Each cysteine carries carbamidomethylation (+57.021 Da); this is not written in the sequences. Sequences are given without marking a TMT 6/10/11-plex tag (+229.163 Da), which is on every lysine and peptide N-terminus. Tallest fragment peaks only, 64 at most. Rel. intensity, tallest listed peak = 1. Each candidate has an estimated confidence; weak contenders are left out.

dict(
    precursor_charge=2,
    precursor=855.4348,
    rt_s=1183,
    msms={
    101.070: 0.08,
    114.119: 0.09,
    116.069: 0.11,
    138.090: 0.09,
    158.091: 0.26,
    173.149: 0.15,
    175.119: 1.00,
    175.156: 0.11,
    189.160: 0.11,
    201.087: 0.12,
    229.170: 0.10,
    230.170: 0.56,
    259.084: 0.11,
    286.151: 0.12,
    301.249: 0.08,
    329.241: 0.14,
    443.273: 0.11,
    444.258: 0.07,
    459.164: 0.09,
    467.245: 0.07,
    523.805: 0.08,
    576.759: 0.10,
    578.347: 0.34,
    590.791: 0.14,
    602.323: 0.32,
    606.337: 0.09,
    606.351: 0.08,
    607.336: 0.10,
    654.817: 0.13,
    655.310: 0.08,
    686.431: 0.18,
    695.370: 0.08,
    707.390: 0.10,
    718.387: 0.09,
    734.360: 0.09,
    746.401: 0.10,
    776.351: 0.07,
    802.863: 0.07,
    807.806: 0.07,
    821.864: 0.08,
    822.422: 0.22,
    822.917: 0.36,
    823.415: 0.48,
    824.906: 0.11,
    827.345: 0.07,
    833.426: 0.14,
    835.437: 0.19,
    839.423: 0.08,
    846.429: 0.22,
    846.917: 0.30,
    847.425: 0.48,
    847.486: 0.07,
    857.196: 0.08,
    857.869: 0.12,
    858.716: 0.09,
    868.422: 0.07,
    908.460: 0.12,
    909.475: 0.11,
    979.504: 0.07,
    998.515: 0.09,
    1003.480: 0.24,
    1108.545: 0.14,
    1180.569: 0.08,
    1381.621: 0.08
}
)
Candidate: VNYTGGSAEAEVQR
Estimated probability: 0.99
Calculated mass: 1708.8583 Da | Share of listed intensity explained: 49% | Source protein: EF-hand domain-containing protein (HaLaN_27411, A0A6A0A8C3) | Order not fixed by the main ion series: G5-S7, A10-Q13
Ions assigned: 175.119 is y1 +R | 602.323 is y5 | 1003.480 is y10 | 1381.621 is y13 +NYT | 329.241 is b1 +V | 443.273 is b2 +N | 606.351 is b3 +Y | 707.390 is b4 +T | 908.460 is b7 +GGS | 979.504 is b8 +A | 1108.545 is b9 +E | 158.091 is y1-NH3 | 286.151 is y2-NH3 | 746.401 is b5-H2O | 301.249 is a1 | 578.347 is a3 | 846.429 is precursor-H2O 2+ | 846.917 is precursor-NH3 2+ | 101.070 is Imm-Q | 230.170 is tag ion | 847.425 is precursor-NH3 2+ isotope

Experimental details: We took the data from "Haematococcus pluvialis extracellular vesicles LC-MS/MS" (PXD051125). The study profiles the proteins of extracellular vesicles isolated from the culture medium of the microalga Haematococcus pluvialis at three growth stages (green vegetative motile, green nonmotile, red nonmotile cyst), grown under high light and sodium acetate stress. Two biological replicates per stage were TMT-labelled, pooled, and fractionated by HPLC before LC-MS/MS. Sample details: organism: Haematococcus pluvialis; material: extracellular vesicles from culture medium; treatment: high light (350 µmol/m2/s) and sodium acetate (45 mM) stress; extract: exosome protein extraction kit, tryptic peptides; method: TMT labelling, HPLC fractionation, LC-MS/MS. The digesting enzyme was trypsin.